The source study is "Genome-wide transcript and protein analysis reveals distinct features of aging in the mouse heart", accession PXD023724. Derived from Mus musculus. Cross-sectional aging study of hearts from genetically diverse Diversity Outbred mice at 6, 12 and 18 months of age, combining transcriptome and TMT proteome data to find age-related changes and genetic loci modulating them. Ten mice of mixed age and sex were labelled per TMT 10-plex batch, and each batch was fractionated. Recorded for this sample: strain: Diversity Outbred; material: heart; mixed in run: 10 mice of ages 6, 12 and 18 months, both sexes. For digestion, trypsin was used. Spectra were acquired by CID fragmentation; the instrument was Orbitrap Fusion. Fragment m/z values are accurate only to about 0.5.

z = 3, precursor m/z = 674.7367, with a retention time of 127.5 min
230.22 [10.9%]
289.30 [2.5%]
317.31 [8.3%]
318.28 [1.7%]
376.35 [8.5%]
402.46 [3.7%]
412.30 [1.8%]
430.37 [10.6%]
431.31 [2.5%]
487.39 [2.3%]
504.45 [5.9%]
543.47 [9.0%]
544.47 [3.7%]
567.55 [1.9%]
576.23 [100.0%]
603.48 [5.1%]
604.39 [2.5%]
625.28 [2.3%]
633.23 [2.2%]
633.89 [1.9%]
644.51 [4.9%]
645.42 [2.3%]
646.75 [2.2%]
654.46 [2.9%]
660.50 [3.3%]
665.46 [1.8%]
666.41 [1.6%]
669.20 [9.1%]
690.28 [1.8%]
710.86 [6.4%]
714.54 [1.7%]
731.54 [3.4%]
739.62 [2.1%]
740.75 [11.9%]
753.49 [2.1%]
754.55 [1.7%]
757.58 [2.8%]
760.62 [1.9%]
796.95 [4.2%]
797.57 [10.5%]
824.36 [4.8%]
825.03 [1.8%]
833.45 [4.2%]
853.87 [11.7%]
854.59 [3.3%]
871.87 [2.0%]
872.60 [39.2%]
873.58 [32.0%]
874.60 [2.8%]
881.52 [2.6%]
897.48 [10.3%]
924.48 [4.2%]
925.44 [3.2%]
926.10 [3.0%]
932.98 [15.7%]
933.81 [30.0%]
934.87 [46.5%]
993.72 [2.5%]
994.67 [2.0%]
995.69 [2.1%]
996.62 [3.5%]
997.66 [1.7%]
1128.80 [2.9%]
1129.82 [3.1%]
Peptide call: no reliable match